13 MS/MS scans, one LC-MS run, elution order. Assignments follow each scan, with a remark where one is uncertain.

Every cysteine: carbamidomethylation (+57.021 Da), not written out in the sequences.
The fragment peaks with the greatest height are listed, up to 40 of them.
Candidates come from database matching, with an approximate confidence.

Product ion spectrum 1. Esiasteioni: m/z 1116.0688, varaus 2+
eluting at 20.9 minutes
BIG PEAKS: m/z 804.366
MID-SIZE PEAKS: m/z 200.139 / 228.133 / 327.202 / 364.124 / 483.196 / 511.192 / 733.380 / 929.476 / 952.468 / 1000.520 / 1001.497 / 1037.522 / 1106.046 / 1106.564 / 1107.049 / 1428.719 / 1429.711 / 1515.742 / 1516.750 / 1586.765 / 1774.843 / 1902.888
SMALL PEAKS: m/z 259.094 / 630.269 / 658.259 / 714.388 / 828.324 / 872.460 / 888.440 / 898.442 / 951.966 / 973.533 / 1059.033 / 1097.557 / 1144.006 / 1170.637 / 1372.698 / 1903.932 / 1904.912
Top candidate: NLVQSTASGGGSGLAGPNAASERK isolated at M+2
Probability: 0.90
Alternatives: none in contention
Calculated mass: 2228.1145 Da
Neutral mass: 2230.123 Da (M+2 peak)
Order not shown by the fragments: N1-L2, S5-T6, G9-S12, G13-L14, P17-K24
Assigned peaks: {"200.139": "a2", "228.133": "b2", "327.202": "b3", "714.388": "b7", "872.460": "y8", "898.442": "b10-NH3", "929.476": "y9", "951.966": "y21++", "952.468": "y21++ isotope", "1000.520": "y10", "1001.497": "y22++", "1106.046": "p-H2O++", "1106.564": "p-NH3++", "1170.637": "y12", "1428.719": "y16", "1429.711": "y16 isotope", "1515.742": "y17", "1516.750": "y17 isotope", "1586.765": "y18", "1774.843": "y20"}

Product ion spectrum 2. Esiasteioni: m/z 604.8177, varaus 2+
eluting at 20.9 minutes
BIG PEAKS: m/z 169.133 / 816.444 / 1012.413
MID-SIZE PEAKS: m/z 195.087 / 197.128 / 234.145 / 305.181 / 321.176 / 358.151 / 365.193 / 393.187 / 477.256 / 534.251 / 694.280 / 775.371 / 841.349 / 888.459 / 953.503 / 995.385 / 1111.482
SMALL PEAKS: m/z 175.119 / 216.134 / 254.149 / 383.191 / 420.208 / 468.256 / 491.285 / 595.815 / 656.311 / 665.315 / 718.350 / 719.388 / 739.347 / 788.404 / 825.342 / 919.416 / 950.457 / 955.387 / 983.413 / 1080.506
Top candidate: (fo)-QVHPDIGISSK
Probability: 0.85
Alternatives: none in contention
Calculated mass: 1207.6197 Da
Neutral mass: 1207.621 Da
Order not shown by the fragments: Q1-V2, D5-I6, S10-K11
Assigned peaks: {"216.134": "y2-H2O", "234.145": "y2", "321.176": "y3", "365.193": "a3", "383.191": "internal-PDIG", "393.187": "b3", "477.256": "y9++", "491.285": "y5", "595.815": "p-H2O++", "718.350": "b6", "719.388": "y7", "775.371": "b7", "816.444": "y8", "888.459": "b8", "953.503": "y9"}

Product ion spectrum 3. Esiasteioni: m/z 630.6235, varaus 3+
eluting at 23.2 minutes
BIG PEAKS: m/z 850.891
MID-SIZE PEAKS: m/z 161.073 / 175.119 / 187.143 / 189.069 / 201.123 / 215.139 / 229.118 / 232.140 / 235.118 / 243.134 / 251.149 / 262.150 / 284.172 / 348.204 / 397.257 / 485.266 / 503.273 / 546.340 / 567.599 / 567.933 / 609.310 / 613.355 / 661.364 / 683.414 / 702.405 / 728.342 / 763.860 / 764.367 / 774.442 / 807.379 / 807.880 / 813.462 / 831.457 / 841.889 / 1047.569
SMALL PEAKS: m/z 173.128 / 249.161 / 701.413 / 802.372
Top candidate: unidentified
Neutral mass: 1888.849 Da

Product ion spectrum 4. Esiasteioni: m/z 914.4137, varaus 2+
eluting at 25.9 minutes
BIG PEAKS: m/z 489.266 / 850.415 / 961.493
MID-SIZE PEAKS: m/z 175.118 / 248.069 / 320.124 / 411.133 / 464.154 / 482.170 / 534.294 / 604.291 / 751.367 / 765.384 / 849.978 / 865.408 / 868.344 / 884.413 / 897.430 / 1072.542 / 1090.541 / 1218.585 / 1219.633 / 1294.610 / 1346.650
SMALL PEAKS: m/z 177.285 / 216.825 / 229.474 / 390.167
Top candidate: SCYAQQQ(deam)PIFDPSASK
Probability: 0.80
Alternatives: SCYAQQ(deam)QPIFDPSASK (0.15)
Neutral mass: 1826.813 Da
Assigned peaks (first sequence): {"248.069": "b2", "411.133": "b3", "464.154": "b4-H2O", "482.170": "b4", "489.266": "y5", "604.291": "y6", "751.367": "y7", "961.493": "y9", "1072.542": "y10-H2O", "1090.541": "y10", "1218.585": "y11", "1346.650": "y12"}

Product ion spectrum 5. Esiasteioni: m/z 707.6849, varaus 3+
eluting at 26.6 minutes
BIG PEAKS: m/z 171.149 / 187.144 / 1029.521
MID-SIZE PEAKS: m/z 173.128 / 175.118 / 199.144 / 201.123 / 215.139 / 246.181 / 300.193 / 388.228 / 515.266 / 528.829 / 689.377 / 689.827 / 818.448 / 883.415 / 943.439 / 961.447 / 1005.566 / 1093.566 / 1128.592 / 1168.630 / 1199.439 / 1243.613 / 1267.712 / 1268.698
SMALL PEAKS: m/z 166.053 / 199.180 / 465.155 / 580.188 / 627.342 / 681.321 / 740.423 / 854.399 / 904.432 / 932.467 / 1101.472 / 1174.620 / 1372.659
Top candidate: VVTIDGYEDVPDNDEKALK isolated at M+1
Probability: 0.90
Alternatives: none in contention
Calculated mass: 2119.0321 Da
Neutral mass: 2120.033 Da (M+1 peak)
Order not shown by the fragments: D5-Y7, D12-K19
Assigned peaks: {"171.149": "a2", "173.128": "internal-VT-CO", "187.144": "internal-TI-CO", "199.144": "b2", "201.123": "internal-VT", "215.139": "internal-TI", "300.193": "b3", "515.266": "y9++", "854.399": "y15++", "932.467": "y8", "961.447": "y17++", "1029.521": "y9", "1128.592": "y10", "1243.613": "y11", "1372.659": "y12"}

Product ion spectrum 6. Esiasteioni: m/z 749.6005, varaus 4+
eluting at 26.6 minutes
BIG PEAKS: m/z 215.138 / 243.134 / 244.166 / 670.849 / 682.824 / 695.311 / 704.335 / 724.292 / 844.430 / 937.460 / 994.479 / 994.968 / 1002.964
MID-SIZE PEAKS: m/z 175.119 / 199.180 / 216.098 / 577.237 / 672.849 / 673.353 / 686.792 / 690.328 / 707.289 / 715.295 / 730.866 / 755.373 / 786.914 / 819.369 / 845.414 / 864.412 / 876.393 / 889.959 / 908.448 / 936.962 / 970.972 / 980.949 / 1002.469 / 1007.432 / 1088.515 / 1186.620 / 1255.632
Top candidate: SM(ox)RDAIEGMN(deam)GQDLDGRNITVNEAQSR isolated at M+1
Probability: 0.80
Alternatives: none in contention
Neutral mass: 2994.373 Da (M+1 peak)
Assigned peaks: {"175.119": "y1", "577.237": "b5", "672.849": "y12++", "673.353": "y12++ isotope", "690.328": "b6", "704.335": "y6", "755.373": "b7-CH4SO", "786.914": "y14++", "819.369": "b7", "844.430": "y15++", "876.393": "b8", "908.448": "y16++", "936.962": "y17++", "937.460": "y17++ isotope", "994.479": "y18++", "1007.432": "b9", "1088.515": "y20++"}

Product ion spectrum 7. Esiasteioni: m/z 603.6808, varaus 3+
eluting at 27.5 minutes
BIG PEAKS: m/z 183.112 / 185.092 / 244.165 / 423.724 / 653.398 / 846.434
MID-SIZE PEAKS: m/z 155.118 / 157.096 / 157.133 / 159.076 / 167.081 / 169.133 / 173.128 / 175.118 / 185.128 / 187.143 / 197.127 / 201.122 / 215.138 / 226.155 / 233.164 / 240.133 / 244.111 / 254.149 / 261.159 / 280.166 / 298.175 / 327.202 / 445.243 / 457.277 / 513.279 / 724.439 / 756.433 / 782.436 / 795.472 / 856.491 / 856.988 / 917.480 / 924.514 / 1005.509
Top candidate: PSLFIAQKEAAPVAAAPK
Probability: 0.99
Alternatives: none in contention
Calculated mass: 1808.0196 Da
Neutral mass: 1808.021 Da
Specificity: one end was not made by the enzyme
Order not shown by the fragments: I5-K8, P12-V13, P17-K18
Assigned peaks: {"157.096": "a2", "157.133": "internal-IA-CO", "167.081": "b2-H2O", "169.133": "internal-PV-CO", "173.128": "internal-SL-CO", "183.112": "internal-SL-H2O", "185.092": "b2", "185.128": "internal-IA", "197.127": "internal-PV", "201.122": "internal-SL", "226.155": "y2-H2O", "233.164": "internal-LF-CO", "240.133": "internal-AAP", "244.165": "y2", "261.159": "internal-LF", "280.166": "b3-H2O", "298.175": "b3", "327.202": "y7++", "445.243": "b4", "457.277": "y5", "653.398": "y7", "724.439": "y8", "756.433": "y15++", "795.472": "y9", "856.491": "y17++", "856.988": "y17++ isotope", "924.514": "y10"}

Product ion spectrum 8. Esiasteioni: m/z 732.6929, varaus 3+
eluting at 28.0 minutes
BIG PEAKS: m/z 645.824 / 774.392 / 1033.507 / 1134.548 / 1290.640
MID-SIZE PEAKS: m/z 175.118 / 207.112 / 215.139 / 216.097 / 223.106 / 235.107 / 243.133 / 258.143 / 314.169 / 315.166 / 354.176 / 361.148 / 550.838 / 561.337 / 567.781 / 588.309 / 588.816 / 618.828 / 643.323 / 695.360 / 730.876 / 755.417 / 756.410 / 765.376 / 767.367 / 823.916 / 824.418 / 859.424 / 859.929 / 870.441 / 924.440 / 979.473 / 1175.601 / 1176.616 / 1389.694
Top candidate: AYIEALNEDPVQYRADAQK isolated at M+2
Probability: 0.60
Alternatives: AYIEALN(deam)EDPVQYRADAQK isolated at M+1 (0.25)
Neutral mass: 2195.057 Da (M+2 peak)
Assigned peaks (first sequence): {"207.112": "a2", "235.107": "b2", "258.143": "y2-NH3", "314.169": "internal-IEA", "588.309": "y10++", "588.816": "y10++ isotope", "645.824": "y11++", "767.367": "y13++", "823.916": "y14++", "824.418": "y14++ isotope", "859.424": "y15++", "859.929": "y15++ isotope", "1175.601": "y10", "1290.640": "y11"}

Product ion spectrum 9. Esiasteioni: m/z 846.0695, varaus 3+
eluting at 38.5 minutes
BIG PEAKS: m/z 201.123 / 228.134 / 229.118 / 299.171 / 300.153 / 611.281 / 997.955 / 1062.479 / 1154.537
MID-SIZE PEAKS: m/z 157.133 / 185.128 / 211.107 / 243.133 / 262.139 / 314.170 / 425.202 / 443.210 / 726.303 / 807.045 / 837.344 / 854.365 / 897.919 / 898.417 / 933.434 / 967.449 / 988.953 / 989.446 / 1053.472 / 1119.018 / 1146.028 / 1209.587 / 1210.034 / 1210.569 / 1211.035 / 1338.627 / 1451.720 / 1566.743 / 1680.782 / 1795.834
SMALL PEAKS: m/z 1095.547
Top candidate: VQALEEANNDLENKIQDWYDK isolated at M+1
Probability: 0.90
Alternatives: none in contention
Calculated mass: 2534.1925 Da
Neutral mass: 2535.187 Da (M+1 peak)
Order not shown by the fragments: V1-Q2, D20-K21
Assigned peaks: {"157.133": "internal-AL-CO", "185.128": "internal-AL", "201.123": "internal-DL-CO", "211.107": "b2-NH3", "228.134": "b2", "229.118": "internal-DL", "243.133": "internal-LE", "262.139": "y2", "299.171": "b3", "314.170": "internal-ALE", "425.202": "y3", "443.210": "internal-ALEE", "611.281": "y4", "726.303": "y5", "837.344": "y6-NH3", "854.365": "y6", "897.919": "y14++", "898.417": "y14++ isotope", "933.434": "y15++", "967.449": "y7", "988.953": "y16-H2O++", "989.446": "y16-NH3++", "997.955": "y16++", "1053.472": "y17-H2O++", "1062.479": "y17++", "1095.547": "y8", "1119.018": "y18++", "1146.028": "y19-NH3++", "1154.537": "y19++", "1209.587": "y9", "1338.627": "y10", "1451.720": "y11", "1566.743": "y12", "1680.782": "y13"}

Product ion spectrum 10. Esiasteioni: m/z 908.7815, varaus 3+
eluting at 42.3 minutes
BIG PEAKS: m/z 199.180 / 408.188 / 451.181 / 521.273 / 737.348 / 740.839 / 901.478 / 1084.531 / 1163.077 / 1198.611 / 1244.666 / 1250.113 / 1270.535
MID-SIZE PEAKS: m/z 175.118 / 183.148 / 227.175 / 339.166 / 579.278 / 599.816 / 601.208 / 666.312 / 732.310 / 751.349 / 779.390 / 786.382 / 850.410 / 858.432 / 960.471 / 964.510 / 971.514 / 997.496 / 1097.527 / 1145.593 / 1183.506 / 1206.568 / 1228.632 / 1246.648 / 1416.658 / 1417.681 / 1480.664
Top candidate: no confident match
Neutral mass: 2723.323 Da

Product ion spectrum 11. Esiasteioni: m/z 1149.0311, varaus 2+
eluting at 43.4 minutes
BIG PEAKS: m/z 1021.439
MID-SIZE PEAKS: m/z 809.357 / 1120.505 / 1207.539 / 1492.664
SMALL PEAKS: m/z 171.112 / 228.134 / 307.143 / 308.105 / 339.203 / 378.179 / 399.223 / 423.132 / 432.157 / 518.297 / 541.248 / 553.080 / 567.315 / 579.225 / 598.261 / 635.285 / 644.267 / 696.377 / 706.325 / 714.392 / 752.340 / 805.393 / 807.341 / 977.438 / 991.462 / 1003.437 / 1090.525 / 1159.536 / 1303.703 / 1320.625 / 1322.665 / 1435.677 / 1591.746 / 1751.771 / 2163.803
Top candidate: AVLDFCVGDLSVPDGPGGYACK
Probability: 0.99
Alternatives: none in contention
Calculated mass: 2296.0504 Da
Neutral mass: 2296.048 Da
Specificity: one end was not made by the enzyme
Order not shown by the fragments: A1-V2, L3-D4, G8-D9, P13-D14, P16-G17, C21-K22
Assigned peaks: {"171.112": "b2", "307.143": "y2", "308.105": "internal-FC", "378.179": "y3", "399.223": "b4", "423.132": "internal-DFC", "432.157": "internal-CVGD", "541.248": "y4", "598.261": "y5", "706.325": "b6", "752.340": "y7", "805.393": "b7", "809.357": "y8", "977.438": "b9", "1003.437": "y10-H2O", "1021.439": "y10", "1090.525": "b10", "1120.505": "y11", "1159.536": "b11-H2O", "1207.539": "y12", "1320.625": "y13", "1492.664": "y15", "1591.746": "y16", "1751.771": "y17"}

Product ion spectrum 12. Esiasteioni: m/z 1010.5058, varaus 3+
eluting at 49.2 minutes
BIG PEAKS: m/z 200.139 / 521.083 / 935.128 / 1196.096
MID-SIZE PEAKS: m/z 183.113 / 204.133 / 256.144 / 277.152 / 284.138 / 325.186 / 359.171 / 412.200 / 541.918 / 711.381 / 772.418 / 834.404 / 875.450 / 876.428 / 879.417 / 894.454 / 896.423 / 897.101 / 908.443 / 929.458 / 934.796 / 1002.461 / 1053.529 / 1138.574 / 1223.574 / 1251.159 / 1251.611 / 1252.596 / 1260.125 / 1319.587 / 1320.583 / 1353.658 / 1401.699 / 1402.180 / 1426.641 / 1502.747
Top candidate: NLPWQN(deam)GNGLFEDSLRAAGIPSGLESGTK
Probability: 0.80
Alternatives: NLPWQNGN(deam)GLFEDSLRAAGIPSGLESGTK (0.05)
Neutral mass: 3028.496 Da
Assigned peaks (first sequence): {"200.139": "a2", "325.186": "b3", "412.200": "internal-PWQ", "772.418": "y16++", "875.450": "y9", "894.454": "y18++", "934.796": "y27+++", "935.128": "y27+++ isotope", "1138.574": "y23++", "1196.096": "y24++", "1251.611": "y25-NH3++", "1260.125": "y25++", "1401.699": "y27++"}

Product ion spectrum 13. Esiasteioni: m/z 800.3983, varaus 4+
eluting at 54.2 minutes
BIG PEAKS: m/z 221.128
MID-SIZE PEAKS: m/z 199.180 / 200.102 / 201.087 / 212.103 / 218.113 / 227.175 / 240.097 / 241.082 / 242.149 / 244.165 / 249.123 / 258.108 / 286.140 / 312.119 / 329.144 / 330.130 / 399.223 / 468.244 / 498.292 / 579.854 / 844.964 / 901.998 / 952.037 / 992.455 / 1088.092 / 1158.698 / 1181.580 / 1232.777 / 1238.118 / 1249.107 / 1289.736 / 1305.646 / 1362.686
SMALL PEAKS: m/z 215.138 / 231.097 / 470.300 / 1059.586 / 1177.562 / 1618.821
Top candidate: TFTEEAEALLKEAIQEQM(ox)DRFILQEQA isolated at M+1
Probability: 0.60
Alternatives: none in contention
Neutral mass: 3197.564 Da (M+1 peak)
Assigned peaks: {"200.102": "y2-H2O", "201.087": "y2-NH3", "218.113": "y2", "221.128": "a2", "249.123": "b2", "329.144": "y3-H2O", "330.130": "y3-NH3", "992.455": "b9", "1249.107": "b21++", "1305.646": "b22++", "1362.686": "b12"}

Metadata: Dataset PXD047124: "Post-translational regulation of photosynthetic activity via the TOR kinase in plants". organism=Nicotiana benthamiana. Sample details: material: leaf. The enzyme used for digestion was trypsin. MS/MS on Q Exactive, fragmentation by HCD.